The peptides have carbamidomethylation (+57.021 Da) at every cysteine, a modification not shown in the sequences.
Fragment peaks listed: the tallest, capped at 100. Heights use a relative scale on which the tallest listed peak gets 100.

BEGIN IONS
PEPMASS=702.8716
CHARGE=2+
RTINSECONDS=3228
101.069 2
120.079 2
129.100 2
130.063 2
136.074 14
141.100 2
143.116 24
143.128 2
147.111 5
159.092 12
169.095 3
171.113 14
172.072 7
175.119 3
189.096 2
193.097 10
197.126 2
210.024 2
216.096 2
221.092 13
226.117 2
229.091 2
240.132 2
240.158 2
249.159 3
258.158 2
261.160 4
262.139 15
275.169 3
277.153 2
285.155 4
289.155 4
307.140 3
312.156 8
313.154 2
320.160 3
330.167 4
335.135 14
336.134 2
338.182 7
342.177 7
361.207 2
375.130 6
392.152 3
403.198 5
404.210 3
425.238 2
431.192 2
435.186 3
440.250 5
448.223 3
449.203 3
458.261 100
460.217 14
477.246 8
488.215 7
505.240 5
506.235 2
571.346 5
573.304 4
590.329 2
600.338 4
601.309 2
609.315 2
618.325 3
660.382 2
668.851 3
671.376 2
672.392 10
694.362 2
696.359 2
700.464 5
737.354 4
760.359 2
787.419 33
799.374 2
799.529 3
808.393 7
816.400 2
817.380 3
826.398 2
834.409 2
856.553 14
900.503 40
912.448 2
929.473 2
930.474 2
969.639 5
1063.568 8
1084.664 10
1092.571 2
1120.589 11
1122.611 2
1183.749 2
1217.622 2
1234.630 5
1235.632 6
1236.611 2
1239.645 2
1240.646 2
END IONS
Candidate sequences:
  GLNGYIDTIPVDK	0.99
Modified residues: none
Formula: C63H101N15O21
Calculated monoisotopic mass: 1403.7296 Da
Precursor error: -0.7 ppm
Share of listed intensity explained: 66%
Bonds covered: 11 of 12
Organism: Synechocystis sp.
Neutral mass: 1403.729 Da
Termini: one end was not made by the enzyme
Residues whose order the peaks leave open: G1-L2
Fragment assignments: 147.111 [y1+ +K], 262.139 [y2+ +D], 361.207 [y3+ +V], 458.261 [y4+ +P], 571.346 [y5+ +I], 672.392 [y6+ +T], 787.419 [y7+ +D], 900.503 [y8+ +I], 1063.568 [y9+ +Y], 1120.589 [y10+ +G], 1234.630 [y11+ +N], 171.113 [b2+ +GL], 285.155 [b3+ +N], 342.177 [b4+ +G], 505.240 [b5+ +Y], 618.325 [b6+ +I], 440.250 [y4-H2O+], 488.215 [b5-NH3+], 817.380 [b8-NH3+], 929.473 [b9-H2O+], 143.116 [a2+], 477.246 [a5+], 590.329 [a6+], 694.362 [prec-NH3++], 172.072 [internal NG], 193.097 [internal GY-CO], 197.126 [internal PV], 221.092 [internal GY], 249.159 [internal YI-CO], 277.153 [internal YI], 312.156 [internal PVD], 330.167 [internal IDT], 335.135 [internal NGY], 425.238 [internal IPVD], 449.203 [internal GYID], 136.074 [imm(Y)], 1235.632 [y11+ isotope]

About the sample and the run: This one is from Synechocystis sp. PCC 6803 substr. GT-S. The sample: treatment: BS3 chemical cross-linking. Protein cleavage by trypsin. The instrument used was Q Exactive HF.